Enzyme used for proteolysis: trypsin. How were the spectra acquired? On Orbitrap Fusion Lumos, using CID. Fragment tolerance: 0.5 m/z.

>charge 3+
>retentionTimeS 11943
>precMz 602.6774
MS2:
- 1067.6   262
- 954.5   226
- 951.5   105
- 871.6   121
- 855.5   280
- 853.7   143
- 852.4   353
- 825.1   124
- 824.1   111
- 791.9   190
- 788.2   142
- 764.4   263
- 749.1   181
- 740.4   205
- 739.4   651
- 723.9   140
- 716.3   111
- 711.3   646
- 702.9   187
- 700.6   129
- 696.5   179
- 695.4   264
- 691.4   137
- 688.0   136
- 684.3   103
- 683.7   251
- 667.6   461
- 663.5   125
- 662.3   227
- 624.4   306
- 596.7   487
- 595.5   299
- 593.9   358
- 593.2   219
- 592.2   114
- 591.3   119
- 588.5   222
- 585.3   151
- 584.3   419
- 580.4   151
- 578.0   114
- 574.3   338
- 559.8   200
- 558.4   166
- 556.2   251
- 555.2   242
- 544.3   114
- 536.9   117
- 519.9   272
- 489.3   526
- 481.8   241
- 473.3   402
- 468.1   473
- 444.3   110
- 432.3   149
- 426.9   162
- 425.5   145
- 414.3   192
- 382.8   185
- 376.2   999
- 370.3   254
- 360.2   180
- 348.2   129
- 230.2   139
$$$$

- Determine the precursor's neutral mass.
  (m/z − 1.00728) × 3 = 1805.010 Da.

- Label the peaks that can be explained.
  360.2 [y4+], 473.3 [y5+], 739.4 [y7+], 370.3 [y7++], 852.4 [y8+], 426.9 [y8++], 951.5 [y9+], 556.2 [y10++], 414.3 [b2+], 624.4 [b4+], 695.4 [b5+], 855.5 [b6+], 954.5 [b7+], 1067.6 [b8+], 667.6 [b10++], 723.9 [b11++], 788.2 [b13++], 584.3 [y6-H2O+], 593.9 [b9-H2O++], 596.7 [precursor-H2O+++], 740.4 [y7+ isotope]

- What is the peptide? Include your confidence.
  (+229.16)-ALPLAC(+57.02)VLHELGAGR
Probability: 99%